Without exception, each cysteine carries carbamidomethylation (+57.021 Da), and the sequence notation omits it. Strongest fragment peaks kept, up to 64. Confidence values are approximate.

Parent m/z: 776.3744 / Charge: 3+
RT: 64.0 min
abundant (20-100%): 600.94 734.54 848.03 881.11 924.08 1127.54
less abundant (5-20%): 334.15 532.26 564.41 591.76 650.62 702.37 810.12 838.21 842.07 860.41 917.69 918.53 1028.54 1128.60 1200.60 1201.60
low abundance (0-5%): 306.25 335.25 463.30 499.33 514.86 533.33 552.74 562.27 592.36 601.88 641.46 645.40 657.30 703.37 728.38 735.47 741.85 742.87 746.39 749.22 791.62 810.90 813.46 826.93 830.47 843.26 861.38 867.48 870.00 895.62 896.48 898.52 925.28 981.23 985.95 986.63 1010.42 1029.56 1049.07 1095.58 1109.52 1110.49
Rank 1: not identified
Measured neutral mass: 2326.101 Da

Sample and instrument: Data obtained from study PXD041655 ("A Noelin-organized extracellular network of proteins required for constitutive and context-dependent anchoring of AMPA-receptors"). Species listed for the study: Mus musculus and Rattus norvegicus. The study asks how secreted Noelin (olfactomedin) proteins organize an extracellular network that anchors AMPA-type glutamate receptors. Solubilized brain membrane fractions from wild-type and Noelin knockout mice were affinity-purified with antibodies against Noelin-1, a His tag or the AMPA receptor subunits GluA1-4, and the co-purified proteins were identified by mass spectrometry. Conditions of this sample: method: Orbitrap Elite, nanoLC-MS/MS, CID top-10, positive; genotype: wild type; treatment: affinity purification with anti-GluA1-4 antibody mix. Peptides were generated by digestion with trypsin. Note that fragmentation was by CID. Low-resolution MS/MS; allow 0.5 m/z on fragment masses.